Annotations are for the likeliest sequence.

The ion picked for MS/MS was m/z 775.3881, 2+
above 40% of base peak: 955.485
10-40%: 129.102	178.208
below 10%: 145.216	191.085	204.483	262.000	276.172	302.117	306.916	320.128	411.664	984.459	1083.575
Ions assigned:
ion	m/z
y9	955.485
y10	1083.575
b3	320.128
b3-H2O	302.117
a2	191.085
internal-FK	276.172
Rank 1: SMTFKPSVDEVPGR (60%)
Precursor neutral mass: 1548.762 Da

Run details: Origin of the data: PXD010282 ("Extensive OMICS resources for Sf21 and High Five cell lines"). Species listed for the study: Spodoptera frugiperda and Trichoplusia ni. Sample conditions: strain: High Five; material: cells; extract: tryptic peptides, high pH reversed-phase prefractionated; method: MaxQuant Andromeda peak list, HCD FTMS. Enzymatic digestion was performed using trypsin. The peak lists were processed by MaxQuant, which moves fragments of known charge to their 1+ m/z.